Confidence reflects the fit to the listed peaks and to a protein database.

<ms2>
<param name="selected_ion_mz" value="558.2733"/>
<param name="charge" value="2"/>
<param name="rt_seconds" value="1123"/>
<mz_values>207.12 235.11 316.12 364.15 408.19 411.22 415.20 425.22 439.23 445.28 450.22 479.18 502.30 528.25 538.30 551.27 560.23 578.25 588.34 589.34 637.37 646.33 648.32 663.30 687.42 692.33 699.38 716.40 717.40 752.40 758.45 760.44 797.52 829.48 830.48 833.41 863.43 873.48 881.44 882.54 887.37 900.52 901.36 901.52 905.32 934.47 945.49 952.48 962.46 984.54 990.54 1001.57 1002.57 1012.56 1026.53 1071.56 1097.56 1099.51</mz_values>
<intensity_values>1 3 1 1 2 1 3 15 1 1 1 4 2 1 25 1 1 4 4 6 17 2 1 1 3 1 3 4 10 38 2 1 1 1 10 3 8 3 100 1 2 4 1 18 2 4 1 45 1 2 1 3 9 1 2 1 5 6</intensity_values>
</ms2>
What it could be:
1) YAEDVLYSR: 99%
PTMs: none; Elemental formula: C50H74N12O17; Mass error: +2.3 ppm; Intensity explained: 66%; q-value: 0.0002; Neutral mass: 1114.532 Da; Order not fixed by the main ion series: Y7-R9
Assignments:
* 364.15 = b3+
* 408.19 = y3-NH3+
* 425.22 = y3+
* 479.18 = b4+
* 538.30 = y4+
* 578.25 = b5+
* 637.37 = y5+
* 752.40 = y6+
* 863.43 = y7-H2O+
* 881.44 = y7+
* 934.47 = y8-H2O+
* 952.48 = y8+

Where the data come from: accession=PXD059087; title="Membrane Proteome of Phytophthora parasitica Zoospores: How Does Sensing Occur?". Sample from Phytophthora nicotianae. Conditions of this sample: material: zoospore cell body membrane fraction; time: zoospore stage; medium: V8 liquid medium, then 2% water agar for 7 days, zoospores released in water; extract: membrane-enriched (Mem-PER), SDS-PAGE gel band in-gel tryptic digest. The proteins had been digested by trypsin. Data were collected on timsTOF Pro.